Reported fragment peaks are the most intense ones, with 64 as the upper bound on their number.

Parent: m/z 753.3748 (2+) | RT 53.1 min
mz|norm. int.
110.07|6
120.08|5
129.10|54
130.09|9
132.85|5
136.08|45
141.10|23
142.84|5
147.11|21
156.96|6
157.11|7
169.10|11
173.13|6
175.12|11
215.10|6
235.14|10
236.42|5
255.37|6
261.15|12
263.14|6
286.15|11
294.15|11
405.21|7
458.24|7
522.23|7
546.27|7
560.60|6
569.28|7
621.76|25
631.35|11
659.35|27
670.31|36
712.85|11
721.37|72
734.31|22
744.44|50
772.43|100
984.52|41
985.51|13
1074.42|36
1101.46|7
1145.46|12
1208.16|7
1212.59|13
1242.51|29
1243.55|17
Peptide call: REPYLLPDNNM(+15.99)K, secure
Intensity explained: 52% | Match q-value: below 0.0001 | Species: Mytilus edulis | Precursor neutral mass: 1504.735 Da | Order not fixed by the main ion series: R1-E2, P3-Y4, P7-D8
Fragment ions:
129.10: y1-H2O
130.09: y1-NH3
136.08: immonium Y
147.11: y1
286.15: b2
294.15: y2
522.23: y4
546.27: b4
631.35: a5
659.35: b5
670.31: y6-CH4SO
721.37: parent-CH4SO++
734.31: y6
772.43: b6
1212.59: b10

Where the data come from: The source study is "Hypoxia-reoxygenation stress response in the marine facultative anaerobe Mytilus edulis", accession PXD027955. Sample species: Mytilus edulis. Conditions of this sample: material: digestive gland mitochondria; extract: phosphoprotein enrichment; treatment: normoxic control. Protease used: trypsin. Instrument = Q Exactive.